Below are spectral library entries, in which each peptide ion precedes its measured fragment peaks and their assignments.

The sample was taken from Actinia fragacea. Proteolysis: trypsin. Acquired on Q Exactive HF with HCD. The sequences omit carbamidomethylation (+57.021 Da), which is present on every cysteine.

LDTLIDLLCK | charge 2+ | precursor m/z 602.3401
102.056 179
104.140 109
110.072 202
112.309 108
115.317 123
120.077 140
120.081 999
121.029 108
128.380 112
129.102 213 y(1)-H2O
129.728 122
130.001 108
133.043 134 imm. C(cam)
136.076 524
147.076 235
147.113 270 y(1)
166.086 460
175.119 136
183.113 308
187.108 133
187.145 296
199.181 130
201.124 398 a(2)
210.963 320
210.976 240
215.140 167
216.098 119
228.135 237
229.119 675 b(2)
243.134 164
244.093 182
249.124 150
267.134 327
271.140 214
281.871 139
284.159 168
286.140 191
303.787 146
307.143 380 y(2)
312.155 275 b(3)-H2O
321.069 131
330.145 111
330.166 248 b(3)
342.202 142 int(LID)
357.177 136
359.879 123
387.206 128 int(LLC)
420.228 158 y(3)
512.371 128
533.309 141 y(4)
648.338 390 y(5)
651.395 109
761.422 537 y(6)
874.507 170 y(7)
976.555 139
1038.449 116
Assignment confidence: firm, 99%